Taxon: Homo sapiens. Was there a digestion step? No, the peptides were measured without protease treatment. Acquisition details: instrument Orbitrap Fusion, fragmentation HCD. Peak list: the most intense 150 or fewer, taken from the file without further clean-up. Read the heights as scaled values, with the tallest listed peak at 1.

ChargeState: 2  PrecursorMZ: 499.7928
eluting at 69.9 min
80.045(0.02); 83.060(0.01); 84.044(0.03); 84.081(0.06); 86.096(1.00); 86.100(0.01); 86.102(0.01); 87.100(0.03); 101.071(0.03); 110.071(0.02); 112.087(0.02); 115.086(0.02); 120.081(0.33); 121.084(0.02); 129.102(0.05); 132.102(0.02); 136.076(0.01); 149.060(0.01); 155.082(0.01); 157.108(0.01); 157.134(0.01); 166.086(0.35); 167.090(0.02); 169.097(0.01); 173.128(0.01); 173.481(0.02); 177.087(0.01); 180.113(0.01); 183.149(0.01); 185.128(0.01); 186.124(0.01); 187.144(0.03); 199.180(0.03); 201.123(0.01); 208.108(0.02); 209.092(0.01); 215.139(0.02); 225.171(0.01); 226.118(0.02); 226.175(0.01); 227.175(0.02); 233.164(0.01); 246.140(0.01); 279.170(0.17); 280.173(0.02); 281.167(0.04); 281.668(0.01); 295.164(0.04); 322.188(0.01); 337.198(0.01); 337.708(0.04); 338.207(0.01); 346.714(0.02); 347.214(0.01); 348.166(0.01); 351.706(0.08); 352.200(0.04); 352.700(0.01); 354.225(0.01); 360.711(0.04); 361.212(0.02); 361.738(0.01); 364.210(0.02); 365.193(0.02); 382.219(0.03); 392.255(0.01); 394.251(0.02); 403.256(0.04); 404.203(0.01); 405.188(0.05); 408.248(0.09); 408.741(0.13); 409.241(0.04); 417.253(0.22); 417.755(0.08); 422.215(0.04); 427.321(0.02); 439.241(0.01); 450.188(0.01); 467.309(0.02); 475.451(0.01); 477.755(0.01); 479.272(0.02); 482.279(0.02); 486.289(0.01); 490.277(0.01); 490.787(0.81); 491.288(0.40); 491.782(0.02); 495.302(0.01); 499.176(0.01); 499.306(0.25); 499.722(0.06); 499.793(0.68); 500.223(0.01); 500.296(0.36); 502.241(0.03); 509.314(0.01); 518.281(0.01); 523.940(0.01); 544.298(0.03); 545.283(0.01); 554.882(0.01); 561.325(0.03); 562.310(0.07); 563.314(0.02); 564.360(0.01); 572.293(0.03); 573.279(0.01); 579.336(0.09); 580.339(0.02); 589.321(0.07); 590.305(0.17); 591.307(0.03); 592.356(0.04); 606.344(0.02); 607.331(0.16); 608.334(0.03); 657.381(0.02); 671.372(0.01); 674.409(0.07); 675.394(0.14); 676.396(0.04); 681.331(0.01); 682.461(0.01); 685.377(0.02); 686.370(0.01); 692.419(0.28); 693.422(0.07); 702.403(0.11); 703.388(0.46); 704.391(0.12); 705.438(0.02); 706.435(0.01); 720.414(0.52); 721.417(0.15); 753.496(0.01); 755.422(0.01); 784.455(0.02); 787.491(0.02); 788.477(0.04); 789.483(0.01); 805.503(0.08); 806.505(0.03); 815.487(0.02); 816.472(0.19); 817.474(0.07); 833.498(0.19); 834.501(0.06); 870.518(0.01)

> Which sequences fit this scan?
QPRGPALLF
Estimated confidence: 99%

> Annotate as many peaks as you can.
{"84.044": "imm(Q-NH3)", "86.096": "imm(L/I)", "87.100": "imm(L/I) iso1", "101.071": "a1", "112.087": "imm(R-NH3)", "120.081": "imm(F)", "121.084": "imm(F) iso1", "155.082": "int(GP)", "157.134": "int(AL-CO)", "166.086": "y1", "167.090": "y1 iso1", "169.097": "int(PA)", "185.128": "int(AL)", "199.180": "int(LL-CO)", "208.108": "b2-H2O", "209.092": "b2-NH3", "226.118": "b2", "227.175": "int(LL)", "279.170": "y2", "280.173": "y2 iso1", "295.164": "b6-H2O++", "351.706": "b7-H2O++", "352.200": "b7-NH3++", "352.700": "b7-NH3++ iso1", "354.225": "a3", "360.711": "b7++", "361.212": "b7++ iso1", "364.210": "b3-H2O", "365.193": "b3-NH3", "382.219": "b3", "392.255": "y3", "408.248": "b8-H2O++", "408.741": "b8-NH3++", "409.241": "b8-NH3++ iso1", "417.253": "b8++", "417.755": "b8++ iso1", "422.215": "b4-NH3", "439.241": "b4", "479.272": "int(PRGPA)", "490.787": "precursor-H2O++", "491.288": "precursor-H2O++ iso1", "499.793": "precursor++", "500.296": "precursor++ iso1", "518.281": "b5-H2O", "579.336": "a6", "580.339": "a6 iso1", "589.321": "b6-H2O", "590.305": "b6-NH3", "591.307": "b6-NH3 iso1", "592.356": "int(PRGPAL)", "607.331": "b6", "608.334": "b6 iso1", "692.419": "a7", "693.422": "a7 iso1", "702.403": "b7-H2O", "703.388": "b7-NH3", "704.391": "b7-NH3 iso1", "720.414": "b7", "721.417": "b7 iso1", "805.503": "a8", "806.505": "a8 iso1", "815.487": "b8-H2O", "816.472": "b8-NH3", "817.474": "b8-NH3 iso1", "833.498": "b8", "834.501": "b8 iso1", "870.518": "y8"}